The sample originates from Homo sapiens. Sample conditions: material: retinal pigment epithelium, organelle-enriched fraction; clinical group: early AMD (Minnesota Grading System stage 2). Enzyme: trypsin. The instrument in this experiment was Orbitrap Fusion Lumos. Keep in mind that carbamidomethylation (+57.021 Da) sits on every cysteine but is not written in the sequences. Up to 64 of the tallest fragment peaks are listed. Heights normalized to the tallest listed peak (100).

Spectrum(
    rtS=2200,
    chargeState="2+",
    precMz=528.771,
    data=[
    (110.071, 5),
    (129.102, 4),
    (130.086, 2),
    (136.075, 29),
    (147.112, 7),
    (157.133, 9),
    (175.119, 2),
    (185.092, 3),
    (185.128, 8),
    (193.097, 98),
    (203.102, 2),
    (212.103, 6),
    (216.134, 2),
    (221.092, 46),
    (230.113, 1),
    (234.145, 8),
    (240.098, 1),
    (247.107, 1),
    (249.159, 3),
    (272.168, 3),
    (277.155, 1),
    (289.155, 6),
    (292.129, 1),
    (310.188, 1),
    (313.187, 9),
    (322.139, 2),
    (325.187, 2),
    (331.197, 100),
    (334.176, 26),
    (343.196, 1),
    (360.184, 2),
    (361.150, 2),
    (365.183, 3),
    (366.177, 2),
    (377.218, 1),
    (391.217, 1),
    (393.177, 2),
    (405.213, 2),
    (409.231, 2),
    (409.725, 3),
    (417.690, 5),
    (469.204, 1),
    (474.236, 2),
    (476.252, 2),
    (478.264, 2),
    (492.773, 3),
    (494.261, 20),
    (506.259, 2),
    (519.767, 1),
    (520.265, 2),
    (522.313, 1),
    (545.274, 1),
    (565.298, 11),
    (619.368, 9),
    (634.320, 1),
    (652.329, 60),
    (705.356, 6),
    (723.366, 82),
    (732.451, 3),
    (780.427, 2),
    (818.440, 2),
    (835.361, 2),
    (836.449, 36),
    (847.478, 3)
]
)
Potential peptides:
* GYLASAYPSK [very strong, 99%]
Molecular formula: C49H73N11O15; Taxon: Homo sapiens; Measured neutral mass: 1055.527 Da; Order not fixed by the main ion series: G1-Y2
Interpreted peaks: y1 at 147.112; y2 at 234.145; y3 at 331.197; y4 at 494.261; y5 at 565.298; y6 at 652.329; y7 at 723.366; y8 at 836.449; b2 at 221.092; b3 at 334.176; b4 at 405.213; y1-H2O at 129.102; y1-NH3 at 130.086; y2-H2O at 216.134; y3-H2O at 313.187; y4-H2O at 476.252; y6-H2O at 634.320; y7-H2O at 705.356; y8-H2O at 818.440; y8-H2O++ at 409.725; b5-H2O at 474.236; b6-H2O at 545.274; a2 at 193.097; a4 at 377.218; prec-H2O++ at 519.767; internal LA-CO at 157.133; internal PS at 185.092; internal LA at 185.128; internal ASA-H2O at 212.103; internal ASA at 230.113; internal YL-CO at 249.159; internal YL at 277.155; internal SAY at 322.139; internal LASA at 343.196; internal ASAY at 393.177; immonium Y at 136.075; prec-H2O++ iso1 at 520.265